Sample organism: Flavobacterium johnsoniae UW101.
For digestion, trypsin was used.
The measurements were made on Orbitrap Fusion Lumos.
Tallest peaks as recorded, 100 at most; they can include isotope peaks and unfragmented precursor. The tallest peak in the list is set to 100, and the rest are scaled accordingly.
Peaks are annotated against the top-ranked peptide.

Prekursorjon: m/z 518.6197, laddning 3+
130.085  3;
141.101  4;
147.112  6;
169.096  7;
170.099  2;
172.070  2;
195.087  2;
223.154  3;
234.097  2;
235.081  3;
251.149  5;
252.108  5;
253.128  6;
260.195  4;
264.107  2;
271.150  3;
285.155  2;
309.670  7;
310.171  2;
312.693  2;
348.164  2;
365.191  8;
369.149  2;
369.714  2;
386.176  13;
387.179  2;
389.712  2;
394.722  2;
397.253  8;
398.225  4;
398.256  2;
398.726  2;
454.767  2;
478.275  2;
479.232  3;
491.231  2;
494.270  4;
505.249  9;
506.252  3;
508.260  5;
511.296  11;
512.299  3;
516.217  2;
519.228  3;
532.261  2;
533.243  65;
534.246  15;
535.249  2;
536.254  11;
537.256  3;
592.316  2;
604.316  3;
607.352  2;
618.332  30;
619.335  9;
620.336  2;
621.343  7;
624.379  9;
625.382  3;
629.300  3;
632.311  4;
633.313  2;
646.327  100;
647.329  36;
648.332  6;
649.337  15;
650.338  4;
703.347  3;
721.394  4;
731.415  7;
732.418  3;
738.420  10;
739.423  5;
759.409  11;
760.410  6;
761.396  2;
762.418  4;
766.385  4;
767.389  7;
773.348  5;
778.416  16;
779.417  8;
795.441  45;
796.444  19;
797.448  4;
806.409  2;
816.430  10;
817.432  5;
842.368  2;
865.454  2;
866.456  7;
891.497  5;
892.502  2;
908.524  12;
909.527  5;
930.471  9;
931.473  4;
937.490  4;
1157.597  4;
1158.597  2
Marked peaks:
- y1-NH3, 130.085
- y1, 147.112
- int(GN), 172.070
- int(HI-CO), 223.154
- int(HI), 251.149
- int(NH), 252.108
- y2, 260.195
- b2, 271.150
- int(LGN), 285.155
- y5(2+), 312.693
- int(LNH), 365.191
- b3-NH3, 369.149
- y6(2+), 369.714
- b3, 386.176
- b3 isotope, 387.179
- y7-NH3(2+), 389.712
- y3, 397.253
- y7(2+), 398.225
- y3 isotope, 398.256
- y7(2+) isotope, 398.726
- y8(2+), 454.767
- int(LNHI), 478.275
- int(NLNH), 479.232
- y4-NH3, 494.270
- a4, 505.249
- a4 isotope, 506.252
- y4, 511.296
- y4 isotope, 512.299
- b4-NH3, 516.217
- b4, 533.243
- b4 isotope, 534.246
- b4 2nd isotope, 535.249
- y5-NH3, 607.352
- a5, 618.332
- a5 isotope, 619.335
- a5 2nd isotope, 620.336
- y5, 624.379
- y5 isotope, 625.382
- b5-NH3, 629.300
- b5, 646.327
- b5 isotope, 647.329
- b5 2nd isotope, 648.332
- y6-NH3, 721.394
- a6, 731.415
- a6 isotope, 732.418
- y6, 738.420
- y6 isotope, 739.423
- b6, 759.409
- b6 isotope, 760.410
- y7-NH3, 778.416
- y7-NH3 isotope, 779.417
- y7, 795.441
- y7 isotope, 796.444
- y7 2nd isotope, 797.448
- b7, 816.430
- b7 isotope, 817.432
- y8-NH3, 891.497
- y8-NH3 isotope, 892.502
- y8, 908.524
- y8 isotope, 909.527
- b8, 930.471
- b8 isotope, 931.473
- b10, 1157.597
- b10 isotope, 1158.597
Proposed peptide: NRDFLLGNLNHIK (very strong)
PTMs: none; Chemical formula: C69H112N22O19; Theoretical neutral mass: 1552.8474 Da; Explained intensity: 80%; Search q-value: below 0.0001; Source protein: Phosphoenolpyruvate synthase (Fjoh_2387, A5FHA8); Organism: Flavobacterium johnsoniae; Neutral mass: 1552.837 Da